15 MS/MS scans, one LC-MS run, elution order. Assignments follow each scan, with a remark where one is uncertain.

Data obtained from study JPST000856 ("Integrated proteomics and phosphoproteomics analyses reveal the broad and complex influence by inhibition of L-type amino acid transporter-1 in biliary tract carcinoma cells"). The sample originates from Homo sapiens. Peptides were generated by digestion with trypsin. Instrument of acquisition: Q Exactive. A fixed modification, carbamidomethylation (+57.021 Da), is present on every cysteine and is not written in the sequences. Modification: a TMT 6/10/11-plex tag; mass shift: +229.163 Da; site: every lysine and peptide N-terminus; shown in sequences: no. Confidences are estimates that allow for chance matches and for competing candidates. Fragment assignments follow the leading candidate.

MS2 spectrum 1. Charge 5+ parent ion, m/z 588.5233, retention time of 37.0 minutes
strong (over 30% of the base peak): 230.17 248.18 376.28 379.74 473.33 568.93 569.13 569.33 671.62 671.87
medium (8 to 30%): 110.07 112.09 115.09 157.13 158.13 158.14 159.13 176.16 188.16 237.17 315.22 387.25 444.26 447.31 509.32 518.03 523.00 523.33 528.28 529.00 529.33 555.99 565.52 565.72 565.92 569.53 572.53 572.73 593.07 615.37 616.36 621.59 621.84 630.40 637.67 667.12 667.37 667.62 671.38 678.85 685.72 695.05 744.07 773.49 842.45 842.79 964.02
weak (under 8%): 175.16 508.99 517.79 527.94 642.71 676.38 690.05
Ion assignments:
y1	376.28
y2	473.33
y2++	237.17
y3++	315.22
y4++	379.74
y5++	444.26
y9++	678.85
b3	773.49
b3++	387.25
b5++	630.40
p-H3PO4^5	568.93
imm R-NH3	112.09
whole tag	230.17
p-H3PO4^5 iso1	569.13
p-H3PO4^5 iso2	569.33
p-H3PO4^5 iso3	569.53
Interpretation: KADKES[Phospho]RPENEEERPK, probability 99%

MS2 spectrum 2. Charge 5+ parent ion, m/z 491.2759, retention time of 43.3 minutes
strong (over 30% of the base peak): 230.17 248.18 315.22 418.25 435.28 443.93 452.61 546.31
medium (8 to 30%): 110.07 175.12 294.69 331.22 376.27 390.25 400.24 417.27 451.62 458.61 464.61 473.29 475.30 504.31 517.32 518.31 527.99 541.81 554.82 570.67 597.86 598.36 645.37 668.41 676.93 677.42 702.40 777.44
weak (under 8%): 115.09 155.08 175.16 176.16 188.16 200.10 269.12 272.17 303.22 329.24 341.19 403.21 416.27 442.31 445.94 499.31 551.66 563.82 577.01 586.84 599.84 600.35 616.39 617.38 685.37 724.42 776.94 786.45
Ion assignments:
y1	376.27
y3++	315.22
b1	331.22
b2	418.25
b3	546.31
b4	645.37
b5	702.40
y8-H3PO4++	676.93
b2-H2O	400.24
b5-NH3	685.37
a1	303.22
a2	390.25
a3	518.31
a4	617.38
int(GAA)	200.10
whole tag	230.17
Interpretation: TSQVGAASAPAKES[Phospho]PRK, probability 95%; or TSQVGAAS[Phospho]APAKESPRK, probability 5%
The fragments leave the site open.

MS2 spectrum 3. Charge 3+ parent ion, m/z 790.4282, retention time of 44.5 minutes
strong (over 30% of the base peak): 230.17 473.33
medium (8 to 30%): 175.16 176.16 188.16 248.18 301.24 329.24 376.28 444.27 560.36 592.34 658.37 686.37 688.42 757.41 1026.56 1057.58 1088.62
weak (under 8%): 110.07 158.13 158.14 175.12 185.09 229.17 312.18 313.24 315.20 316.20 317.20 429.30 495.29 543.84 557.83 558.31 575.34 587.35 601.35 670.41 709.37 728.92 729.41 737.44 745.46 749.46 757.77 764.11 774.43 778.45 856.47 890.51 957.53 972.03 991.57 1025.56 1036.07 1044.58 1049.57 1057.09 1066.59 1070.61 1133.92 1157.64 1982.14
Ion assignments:
y1	376.28
y2	473.33
y3	560.36
y4	688.42
y6	890.51
y7	991.57
y8	1088.62
b1	329.24
b2	444.27
b3	558.31
b4	686.37
b5	757.41
b6++	557.83
y4-H2O	670.41
y8-H2O	1070.61
y9-H3PO4	1157.64
y14-H3PO4++	972.03
b7-H3PO4++	592.34
b12-H3PO4++	856.47
a1	301.24
a4	658.37
a5	729.41
p-H3PO4+++	757.77
int(SP)	185.09
int(AK)	429.30
whole tag	230.17
Interpretation: VDNQAKS[Phospho]PTTTQSPK, probability 99%

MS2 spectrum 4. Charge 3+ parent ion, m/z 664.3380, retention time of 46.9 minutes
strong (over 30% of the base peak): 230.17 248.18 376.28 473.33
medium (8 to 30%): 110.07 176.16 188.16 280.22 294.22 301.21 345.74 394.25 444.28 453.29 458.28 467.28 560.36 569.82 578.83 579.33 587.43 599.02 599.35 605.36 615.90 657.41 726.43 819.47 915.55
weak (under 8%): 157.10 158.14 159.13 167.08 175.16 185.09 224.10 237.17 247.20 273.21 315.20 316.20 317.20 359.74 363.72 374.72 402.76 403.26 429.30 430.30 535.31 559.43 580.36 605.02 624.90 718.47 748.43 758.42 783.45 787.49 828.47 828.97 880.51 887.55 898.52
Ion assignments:
y1	376.28
y2	473.33
y2++	237.17
y3	560.36
y4	657.41
b1	587.43
b1++	294.22
b2	718.47
b2++	359.74
y5-H3PO4	726.43
y5-H3PO4++	363.72
y6-H3PO4	783.45
y7-H3PO4	880.51
b3-H3PO4	787.49
b3-H3PO4++	394.25
b4-H3PO4	915.55
b4-H3PO4++	458.28
b6-H3PO4++	535.31
a1	559.43
whole tag	230.17
Interpretation: KMS[Phospho]QPGS[Phospho]PSPK, probability 95%

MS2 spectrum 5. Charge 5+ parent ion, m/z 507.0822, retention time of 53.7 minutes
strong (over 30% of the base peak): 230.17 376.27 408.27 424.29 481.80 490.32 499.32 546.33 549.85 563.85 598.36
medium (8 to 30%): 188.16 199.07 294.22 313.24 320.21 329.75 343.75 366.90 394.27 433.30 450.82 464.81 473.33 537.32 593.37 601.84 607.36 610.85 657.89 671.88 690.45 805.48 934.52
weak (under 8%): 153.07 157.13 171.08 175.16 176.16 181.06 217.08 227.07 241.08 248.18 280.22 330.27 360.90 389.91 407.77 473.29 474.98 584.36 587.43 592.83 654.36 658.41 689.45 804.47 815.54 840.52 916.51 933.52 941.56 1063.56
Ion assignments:
y1	376.27
y2	433.30
y3	490.32
y4++	424.29
y5++	481.80
y6++	546.33
y7++	610.85
y8++	654.36
b1	587.43
b1++	294.22
b2++	343.75
b3	815.54
b3++	408.27
b4++	464.81
y3-NH3	473.29
y6-H2O++	537.32
y7-H2O++	601.84
b5-H3PO4++	499.32
b6-H3PO4++	563.85
b7-H3PO4++	607.36
b8-H3PO4++	671.88
int(ES-H2O)	199.07
int(ES)	217.08
whole tag	230.17
Interpretation: KVELS[Phospho]ESEEDKGGK, probability 99%

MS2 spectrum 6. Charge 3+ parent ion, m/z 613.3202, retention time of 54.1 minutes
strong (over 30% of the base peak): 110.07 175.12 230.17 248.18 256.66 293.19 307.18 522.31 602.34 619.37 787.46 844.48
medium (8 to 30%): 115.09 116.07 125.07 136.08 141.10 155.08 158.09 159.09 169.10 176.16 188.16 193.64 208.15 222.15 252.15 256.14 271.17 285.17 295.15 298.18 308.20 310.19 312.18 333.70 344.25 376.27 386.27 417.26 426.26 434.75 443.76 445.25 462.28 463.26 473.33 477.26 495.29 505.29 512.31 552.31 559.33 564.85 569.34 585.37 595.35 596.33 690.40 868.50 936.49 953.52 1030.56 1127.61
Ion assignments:
y1	175.12
y2	312.18
y4	522.31
y5	619.37
y5++	310.19
y6	690.40
y7	787.46
y8	844.48
y9	1030.56
y10	1127.61
b1	386.27
b1++	193.64
b2++	222.15
y1-NH3	158.09
y2-NH3	295.15
y4-NH3	505.29
y5-NH3	602.34
b2-NH3	426.26
b3-H3PO4	512.31
b3-H3PO4++	256.66
b4-H3PO4++	307.18
b7-H3PO4	953.52
b7-H3PO4++	477.26
int(PA-CO)	141.10
int(GP)	155.08
int(PA)	169.10
int(PPL)	308.20
int(PPLH)	445.25
imm H	110.07
imm W	159.09
whole tag	230.17
Interpretation: RGS[Phospho]TPWGPAPPLHR, probability 95%; or RGST[Phospho]PWGPAPPLHR, probability 5%
The fragments leave the site open.

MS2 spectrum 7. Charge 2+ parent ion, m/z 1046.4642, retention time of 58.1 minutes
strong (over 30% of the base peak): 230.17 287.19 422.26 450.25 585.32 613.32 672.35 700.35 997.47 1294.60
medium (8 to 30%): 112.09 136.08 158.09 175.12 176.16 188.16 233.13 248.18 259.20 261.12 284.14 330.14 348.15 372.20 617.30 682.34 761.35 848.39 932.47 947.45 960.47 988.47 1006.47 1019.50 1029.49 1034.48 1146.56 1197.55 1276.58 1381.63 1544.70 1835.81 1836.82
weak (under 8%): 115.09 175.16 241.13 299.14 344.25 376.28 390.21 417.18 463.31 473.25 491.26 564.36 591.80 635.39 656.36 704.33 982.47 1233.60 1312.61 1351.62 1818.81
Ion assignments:
y1	175.12
y4	390.21
y5	491.26
b1	287.19
b2	450.25
b3	613.32
b4	700.35
b6	960.47
b8	1146.56
b9	1233.60
y1-NH3	158.09
y4-H2O	372.20
y5-H2O	473.25
y7-H3PO4	617.30
y8-H3PO4	704.33
y9-H3PO4	761.35
y10-H3PO4	848.39
y11-H3PO4	947.45
y12-H3PO4	1034.48
y13-H3PO4	1197.55
y14-H3PO4	1294.60
y15-H3PO4	1381.63
y16-H3PO4	1544.70
b4-H2O	682.34
b7-H2O	1029.49
a1	259.20
a2	422.26
a3	585.32
a4	672.35
a6	932.47
p-H3PO4++	997.47
int(PY-CO)	233.13
int(PY)	261.12
int(YSP-H2O)	330.14
int(YSP)	348.15
imm R-NH3	112.09
imm Y	136.08
whole tag	230.17
Interpretation: GYYSPYSVSGSGS[Phospho]TAGSR, probability 65%; or GYYSPYSVSGS[Phospho]GSTAGSR, probability 30%
The fragments leave the site open.

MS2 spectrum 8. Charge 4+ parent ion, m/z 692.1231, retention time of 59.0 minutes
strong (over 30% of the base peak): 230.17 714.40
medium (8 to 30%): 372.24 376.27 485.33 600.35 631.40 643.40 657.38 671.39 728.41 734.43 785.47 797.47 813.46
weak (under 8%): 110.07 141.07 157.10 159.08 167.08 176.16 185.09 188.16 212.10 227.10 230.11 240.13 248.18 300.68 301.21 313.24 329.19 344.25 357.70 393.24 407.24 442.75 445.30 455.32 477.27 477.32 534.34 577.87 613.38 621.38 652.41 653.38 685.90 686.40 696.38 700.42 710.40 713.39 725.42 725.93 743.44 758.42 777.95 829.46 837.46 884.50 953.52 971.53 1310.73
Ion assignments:
y1	376.27
y2	477.32
y3	534.34
y4	631.40
b1	301.21
b2	372.24
b3	485.33
b4	600.35
b5	657.38
b6	714.40
b7	813.46
b8	884.50
b9	971.53
y4-H2O	613.38
y5-H3PO4	700.42
y6-H3PO4	797.47
y7-H3PO4++	577.87
y8-H3PO4++	621.38
y9-H3PO4++	685.90
y10-H3PO4++	734.43
y11-H3PO4++	777.95
b6-H2O	696.38
b9-H2O	953.52
a2	344.25
a6	686.40
a7	785.47
int(AS-H2O)	141.07
int(GV)	157.10
int(AS)	159.08
int(SP-H2O)	167.08
int(SP)	185.09
int(ASA-H2O)	212.10
int(PE)	227.10
int(ASA)	230.11
int(SK)	445.30
int(KP)	455.32
int(PESK)	671.39
whole tag	230.17
Interpretation: AALDGGVASAASPESKPS[Phospho]PGTK, probability 99%

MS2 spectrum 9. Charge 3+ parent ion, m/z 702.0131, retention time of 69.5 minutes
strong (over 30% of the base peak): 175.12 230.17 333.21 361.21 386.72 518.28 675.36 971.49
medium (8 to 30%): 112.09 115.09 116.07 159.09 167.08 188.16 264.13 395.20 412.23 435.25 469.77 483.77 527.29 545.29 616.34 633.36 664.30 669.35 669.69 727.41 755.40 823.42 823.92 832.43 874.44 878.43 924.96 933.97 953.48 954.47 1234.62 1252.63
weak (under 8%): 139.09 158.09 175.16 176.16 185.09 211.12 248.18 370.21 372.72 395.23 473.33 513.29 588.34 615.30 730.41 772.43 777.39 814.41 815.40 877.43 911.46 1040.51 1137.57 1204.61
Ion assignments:
y1	175.12
y5	664.30
y6	777.39
y7	874.44
y8	971.49
b1	361.21
b3	545.29
b4	616.34
b5	772.43
b5++	386.72
b6++	435.25
b7++	483.77
y1-NH3	158.09
y8-H2O	953.48
y8-NH3	954.47
y9-H3PO4	1040.51
y10-H3PO4	1137.57
y11-H3PO4	1234.62
y15-H3PO4++	823.42
b3-H2O	527.29
b5-NH3	755.40
b8-H3PO4++	518.28
a1	333.21
a4	588.34
p-H3PO4+++	669.35
int(PS-H2O)	167.08
int(PS)	185.09
int(PPLS)	395.23
int(PSAR)	412.23
imm R-NH3	112.09
imm W	159.09
whole tag	230.17
p-H3PO4+++ iso1	669.69
y15-H3PO4++ iso1	823.92
Interpretation: MPSARPPS[Phospho]PPLSSWER, probability 99%

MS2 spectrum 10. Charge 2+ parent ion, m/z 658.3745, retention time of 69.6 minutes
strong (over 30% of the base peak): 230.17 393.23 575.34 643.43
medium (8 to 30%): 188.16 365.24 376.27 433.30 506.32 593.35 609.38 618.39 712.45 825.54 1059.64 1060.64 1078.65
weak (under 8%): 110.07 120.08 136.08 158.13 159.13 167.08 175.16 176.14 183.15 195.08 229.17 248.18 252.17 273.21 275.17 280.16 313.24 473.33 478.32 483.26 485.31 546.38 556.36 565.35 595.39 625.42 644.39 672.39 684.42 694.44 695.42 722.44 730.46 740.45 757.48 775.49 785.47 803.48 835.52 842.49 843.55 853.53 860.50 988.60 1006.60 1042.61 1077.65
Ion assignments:
y1	376.27
y2	433.30
y3	546.38
y4	643.43
b1	393.23
b2	506.32
y4-H2O	625.42
y5-H3PO4	712.45
y6-H3PO4	825.54
b3-H3PO4	575.34
b4-H3PO4	672.39
b5-H3PO4	785.47
b6-H3PO4	842.49
a1	365.24
a2	478.32
p-H3PO4++	609.38
imm Y	136.08
whole tag	230.17
Interpretation: YLS[Phospho]PLGK, probability 99%

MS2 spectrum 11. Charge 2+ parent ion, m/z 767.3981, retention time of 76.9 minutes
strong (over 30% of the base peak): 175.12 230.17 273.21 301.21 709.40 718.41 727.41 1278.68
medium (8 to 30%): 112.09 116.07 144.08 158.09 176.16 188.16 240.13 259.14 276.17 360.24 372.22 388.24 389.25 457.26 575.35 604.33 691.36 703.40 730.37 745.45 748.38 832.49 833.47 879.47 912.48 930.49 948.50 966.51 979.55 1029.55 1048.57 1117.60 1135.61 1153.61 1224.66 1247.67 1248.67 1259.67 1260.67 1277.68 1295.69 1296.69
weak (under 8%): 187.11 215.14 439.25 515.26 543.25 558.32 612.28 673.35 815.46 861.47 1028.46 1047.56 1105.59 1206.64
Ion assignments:
y1	175.12
y2	276.17
y3	389.25
y5	575.35
y7	745.45
y8	832.49
y9	979.55
b1	301.21
b2	388.24
y1-NH3	158.09
y2-NH3	259.14
y3-NH3	372.22
y5-NH3	558.32
y8-NH3	815.46
y10-H3PO4	1048.57
y11-H3PO4	1135.61
b3-H3PO4	457.26
b4-H3PO4	604.33
b5-H3PO4	691.36
b6-H3PO4	748.38
b7-H3PO4	861.47
b8-H3PO4	948.50
b8-H2O	1028.46
b9-H3PO4	1047.56
a1	273.21
a2	360.24
p-H3PO4++	718.41
int(SV)	187.11
int(LT)	215.14
imm R-NH3	112.09
whole tag	230.17
Interpretation: ASS[Phospho]FSGISVLTR, probability 99%

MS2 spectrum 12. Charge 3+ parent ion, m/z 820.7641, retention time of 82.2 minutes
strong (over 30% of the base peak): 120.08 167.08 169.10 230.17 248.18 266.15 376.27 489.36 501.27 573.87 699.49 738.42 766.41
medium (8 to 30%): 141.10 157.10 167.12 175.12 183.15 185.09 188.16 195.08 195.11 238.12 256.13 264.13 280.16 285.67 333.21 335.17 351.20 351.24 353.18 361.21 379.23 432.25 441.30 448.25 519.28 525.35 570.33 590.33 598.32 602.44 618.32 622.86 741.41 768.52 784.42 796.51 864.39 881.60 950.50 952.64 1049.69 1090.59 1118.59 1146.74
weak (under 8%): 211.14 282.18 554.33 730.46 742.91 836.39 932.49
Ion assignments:
y1	376.27
y2	489.36
y3	602.44
y4	699.49
y9++	622.86
b1	361.21
b2	432.25
b6	864.39
y5-H3PO4	768.52
y6-H3PO4	881.60
y6-H3PO4++	441.30
y7-H3PO4	952.64
y8-H3PO4	1049.69
y8-H3PO4++	525.35
y9-H3PO4	1146.74
y9-H3PO4++	573.87
b3-H3PO4	501.27
b4-H3PO4	598.32
b6-H3PO4	766.41
b8-H3PO4	950.50
b10-H3PO4	1118.59
a1	333.21
a6	836.39
int(PA-CO)	141.10
int(PS-CO)	157.10
int(PS-H2O)	167.08
int(PP-CO)	167.12
int(PA)	169.10
int(PI-CO)	183.15
int(PS)	185.09
int(PP)	195.11
int(PI)	211.14
int(APS-H2O)	238.12
int(APS)	256.13
int(PPA)	266.15
int(PAI)	282.18
int(PAPS)	353.18
int(PPAI)	379.23
whole tag	230.17
Interpretation: MAS[Phospho]PPAPSPAPPAIS[Phospho]PIIK, probability 85%; or MASPPAPS[Phospho]PAPPAIS[Phospho]PIIK, probability 10%
The fragments leave the site open.

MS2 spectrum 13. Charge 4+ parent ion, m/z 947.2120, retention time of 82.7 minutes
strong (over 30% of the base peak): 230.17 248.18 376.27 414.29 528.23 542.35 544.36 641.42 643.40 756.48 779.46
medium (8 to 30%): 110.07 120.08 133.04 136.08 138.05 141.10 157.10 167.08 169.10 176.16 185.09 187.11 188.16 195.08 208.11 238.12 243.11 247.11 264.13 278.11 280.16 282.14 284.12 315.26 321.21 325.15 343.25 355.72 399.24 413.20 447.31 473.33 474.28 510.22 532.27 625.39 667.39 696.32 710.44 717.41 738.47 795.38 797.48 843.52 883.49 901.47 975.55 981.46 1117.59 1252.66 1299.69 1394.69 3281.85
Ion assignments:
y1	376.27
y2	447.31
y3	544.36
y4	641.42
y4++	321.21
y8++	532.27
b1	343.25
b2	414.29
b3	542.35
b4	643.40
b5	756.48
b6	843.52
b8	1117.59
b10	1394.69
y5-H3PO4	710.44
y5-H3PO4++	355.72
y6-H3PO4	797.48
y6-H3PO4++	399.24
b4-H2O	625.39
b5-H2O	738.47
a1	315.26
int(PA-CO)	141.10
int(PS-CO)	157.10
int(PS-H2O)	167.08
int(PA)	169.10
int(PS)	185.09
int(VS)	187.11
int(NQ)	243.11
int(NY)	278.11
int(PSLD)	413.20
int(PSLDD)	528.23
imm C(cam)	133.04
imm Y	136.08
whole tag	230.17
Interpretation: LAQTLSCNYNQPSLDDVSVVDSSPASS[Phospho]PPAK, probability 99%

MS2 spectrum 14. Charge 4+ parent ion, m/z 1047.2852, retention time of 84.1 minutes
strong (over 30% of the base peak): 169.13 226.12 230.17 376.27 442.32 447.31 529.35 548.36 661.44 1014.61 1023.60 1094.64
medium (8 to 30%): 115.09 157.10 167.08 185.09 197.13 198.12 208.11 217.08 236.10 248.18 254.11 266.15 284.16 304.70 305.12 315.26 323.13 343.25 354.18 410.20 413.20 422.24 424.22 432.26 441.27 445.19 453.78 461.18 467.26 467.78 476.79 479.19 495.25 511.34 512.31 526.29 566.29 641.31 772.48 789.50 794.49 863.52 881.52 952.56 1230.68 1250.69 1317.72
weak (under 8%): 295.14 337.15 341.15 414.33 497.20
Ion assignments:
y1	376.27
y2	447.31
y3	548.36
y4	661.44
y5	789.50
y7	1014.61
y9	1230.68
y10	1317.72
b1	343.25
b2	442.32
b3	529.35
b6	794.49
b7	881.52
b8	952.56
b9	1023.60
b10	1094.64
b3-H2O	511.34
b7-H2O	863.52
b12-H3PO4	1250.69
a1	315.26
a2	414.33
int(SP-CO)	157.10
int(SP-H2O)	167.08
int(PV-CO)	169.13
int(SP)	185.09
int(PV)	197.13
int(PQ-CO)	198.12
int(SE)	217.08
int(PQ)	226.12
int(PPA)	266.15
int(VSP)	284.16
int(PQQ)	354.18
int(PSPQ)	410.20
int(PVSE)	413.20
int(PQPV)	422.24
int(PPASA)	424.22
int(SELD)	445.19
int(PQQL)	467.26
int(PPASAA)	495.25
int(PVSEL)	526.29
int(PVSELD)	641.31
whole tag	230.17
Interpretation: LVSPPASAAASS[Phospho]PSSSPSPQPVSELDLSSEPQQLTAK, probability 40%; or LVSPPASAAASSPSSS[Phospho]PSPQPVSELDLSSEPQQLTAK, probability 15%; or LVSPPASAAASSPSSSPS[Phospho]PQPVSELDLSSEPQQLTAK, probability 15%; or another sequence or form, probability 30%
The fragments leave the site open.

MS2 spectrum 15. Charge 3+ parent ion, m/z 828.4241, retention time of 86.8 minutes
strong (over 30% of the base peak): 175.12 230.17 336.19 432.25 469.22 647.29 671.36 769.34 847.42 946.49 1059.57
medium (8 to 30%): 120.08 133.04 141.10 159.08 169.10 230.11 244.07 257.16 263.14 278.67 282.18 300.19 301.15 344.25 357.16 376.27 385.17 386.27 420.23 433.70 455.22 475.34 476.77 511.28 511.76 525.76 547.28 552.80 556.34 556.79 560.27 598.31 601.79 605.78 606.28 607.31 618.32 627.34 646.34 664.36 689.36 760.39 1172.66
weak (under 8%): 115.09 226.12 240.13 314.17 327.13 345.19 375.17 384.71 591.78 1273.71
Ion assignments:
y1	175.12
y4	432.25
y5	547.28
y6	618.32
y7	689.36
y8	760.39
y9	847.42
y10	946.49
y11	1059.57
y12	1172.66
y13	1273.71
b1	386.27
b4	769.34
b4++	385.17
b5++	433.70
b6++	469.22
b7++	525.76
b8++	605.78
y2-NH3	257.16
y6-NH3++	301.15
b3-H3PO4	556.34
b3-H3PO4++	278.67
b4-H3PO4	671.36
b4-H3PO4++	336.19
b5-H3PO4++	384.71
b6-H3PO4++	420.23
b7-H3PO4++	476.77
b8-H3PO4++	556.79
b9-H3PO4++	607.31
b9-H2O++	647.29
int(PA-CO)	141.10
int(SA)	159.08
int(PA)	169.10
int(SAA)	230.11
int(PAL)	282.18
int(IVS)	300.19
int(LCT-H2O)	357.16
int(LCT)	375.17
imm C(cam)	133.04
whole tag	230.17
b8++ iso1	606.28
Interpretation: RT[Phospho]SDPALCTLIVSAAADSAVR, probability 50%; or RTS[Phospho]DPALCTLIVSAAADSAVR, probability 45%
The fragments leave the site open.